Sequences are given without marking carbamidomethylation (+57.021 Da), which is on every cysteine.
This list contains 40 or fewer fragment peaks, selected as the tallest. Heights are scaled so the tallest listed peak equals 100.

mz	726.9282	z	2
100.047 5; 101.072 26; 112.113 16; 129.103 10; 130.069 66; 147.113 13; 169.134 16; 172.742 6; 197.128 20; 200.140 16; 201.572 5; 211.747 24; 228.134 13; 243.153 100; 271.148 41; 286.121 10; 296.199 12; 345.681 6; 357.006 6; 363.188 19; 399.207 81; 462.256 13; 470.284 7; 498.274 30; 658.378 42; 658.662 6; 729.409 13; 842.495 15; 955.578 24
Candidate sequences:
- (+26)-LMQVLLAPVVSEK (prob. 85%)
Modified residues: an acetaldehyde adduct on the N-terminus; Monoisotopic mass: 1451.8422 Da; Error: -0.2 ppm; Intensity explained: 79%; Backbone bonds with an ion: 9 of 12; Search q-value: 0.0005; Source protein: Large ribosomal subunit protein uL23 (rplW, Q0K621); Residues: 11-23; Taxon: Cupriavidus necator; Stretches of unproven order: L1-M2, P8-V9, S11-E12
Fragment assignments:
100.047 5 (n/a); 101.072 26 (immonium Q); 112.113 16 (a1+); 129.103 10 (y1-H2O+); 130.069 66 (n/a); 147.113 13 (y1+); 169.134 16 (internal PV-CO); 172.742 6 (n/a); 197.128 20 (internal PV); 200.140 16 (internal QV-CO); 201.572 5 (n/a); 211.747 24 (n/a); 228.134 13 (internal QV); 243.153 100 (a2+); 271.148 41 (b2+); 286.121 10 (n/a); 296.199 12 (internal PVV); 345.681 6 (n/a); 357.006 6 (n/a); 363.188 19 (y3+); 399.207 81 (b3+); 462.256 13 (y4+); 470.284 7 (n/a); 498.274 30 (b4+); 658.378 42 (y6+); 658.662 6 (n/a); 729.409 13 (y7+); 842.495 15 (y8+); 955.578 24 (y9+)

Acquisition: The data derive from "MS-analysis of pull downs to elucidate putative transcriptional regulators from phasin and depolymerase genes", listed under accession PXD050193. Organism of origin: Cupriavidus necator H16. Proteolysis was carried out with trypsin. Acquisition was done on Q Exactive HF. Note that fragments of known charge are reported as if singly charged.